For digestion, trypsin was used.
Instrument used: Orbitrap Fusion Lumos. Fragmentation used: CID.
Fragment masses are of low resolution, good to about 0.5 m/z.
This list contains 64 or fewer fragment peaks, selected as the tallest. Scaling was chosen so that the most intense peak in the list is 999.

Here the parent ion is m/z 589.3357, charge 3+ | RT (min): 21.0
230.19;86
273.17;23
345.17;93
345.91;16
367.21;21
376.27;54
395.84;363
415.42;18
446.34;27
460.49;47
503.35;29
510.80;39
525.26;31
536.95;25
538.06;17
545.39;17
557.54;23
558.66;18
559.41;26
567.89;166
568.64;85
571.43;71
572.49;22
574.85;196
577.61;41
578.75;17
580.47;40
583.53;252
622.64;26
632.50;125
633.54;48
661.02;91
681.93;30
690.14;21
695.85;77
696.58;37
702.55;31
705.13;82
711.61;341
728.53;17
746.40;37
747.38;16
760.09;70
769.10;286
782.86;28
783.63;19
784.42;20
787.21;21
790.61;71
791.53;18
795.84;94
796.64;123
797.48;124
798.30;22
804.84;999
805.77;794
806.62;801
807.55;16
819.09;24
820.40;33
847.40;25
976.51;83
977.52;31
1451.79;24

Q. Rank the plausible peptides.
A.
#1 [+229.1629]-DTGENTEGK[+229.1629]K[+229.1629] (prob. 99%)

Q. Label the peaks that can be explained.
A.
345.17 b1
376.27 y1
395.84 y3^2
446.34 b2
460.49 y4^2
503.35 b3
510.80 y5^2
567.89 y6^2
583.53 parent-H2O^3
632.50 y7^2 or b4
661.02 y8^2
695.85 b9^2
702.55 y9-H2O^2
711.61 y9^2
746.40 b5
747.38 b5+i
790.61 y3
791.53 y3+i
847.40 b6
976.51 b7
977.52 b7+i

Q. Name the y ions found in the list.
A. y1, y3, y4, y5, y6, y8 and y9.

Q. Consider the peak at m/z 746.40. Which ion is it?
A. mz=746.40; ion=b5; description=the first 5 residues (DTGEN), charge 1+

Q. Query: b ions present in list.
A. b1, b2, b3, b5, b6, b7 and b9.